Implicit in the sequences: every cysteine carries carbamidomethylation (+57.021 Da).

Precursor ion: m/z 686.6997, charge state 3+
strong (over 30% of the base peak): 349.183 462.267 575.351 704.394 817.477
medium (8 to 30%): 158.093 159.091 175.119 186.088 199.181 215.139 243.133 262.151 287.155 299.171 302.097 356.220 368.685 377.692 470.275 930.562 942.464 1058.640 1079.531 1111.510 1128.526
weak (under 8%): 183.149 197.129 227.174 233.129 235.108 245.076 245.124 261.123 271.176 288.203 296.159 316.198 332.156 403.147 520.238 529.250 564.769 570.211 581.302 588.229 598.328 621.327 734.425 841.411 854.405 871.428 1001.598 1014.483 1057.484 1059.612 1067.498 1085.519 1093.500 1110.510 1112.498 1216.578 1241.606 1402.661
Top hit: NAIK[+43.0058]GAGTDEGALIEILSSR
Confidence: 90%
Other candidates: nothing close
Calculated monoisotopic mass: 2057.0753 Da; Source protein: Annexin (DPMN_055249, A0A9D4HQH4); Protein positions: 98-117; Protein's organism: Dreissena polymorpha; Observed mass: 2057.077 Da; Stretches of unproven order: N1-A2, G5-A6, G7-D9, E10-G11
Assignments: 158.093 is a(2); 175.119 is y(1); 186.088 is b(2); 199.181 is internal LI-CO; 215.139 is internal IE-CO; 227.174 is internal LI; 243.133 is internal IE; 245.076 is internal DE; 245.124 is y(2)-NH3; 262.151 is y(2); 271.176 is a(3); 299.171 is b(3); 302.097 is internal DEG; 332.156 is y(3)-NH3; 349.183 is y(3); 356.220 is internal LIE; 403.147 is internal GTDE; 462.267 is y(4); 470.275 is b(4); 529.250 is b(11) 2+; 564.769 is b(12) 2+; 575.351 is y(5); 581.302 is b(6)-NH3; 598.328 is b(6); 704.394 is y(6); 817.477 is y(7); 854.405 is b(9)-NH3; 871.428 is b(9); 930.562 is y(8); 1001.598 is y(9); 1057.484 is b(11); 1110.510 is b(12)-H2O; 1111.510 is b(12)-NH3; 1128.526 is b(12); 1241.606 is b(13)

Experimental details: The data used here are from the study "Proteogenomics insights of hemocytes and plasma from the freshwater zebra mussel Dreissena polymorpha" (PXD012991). Species sampled: Dreissena polymorpha. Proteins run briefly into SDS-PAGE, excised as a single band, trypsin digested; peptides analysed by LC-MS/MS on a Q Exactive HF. Enzymatic digestion was performed using trypsin.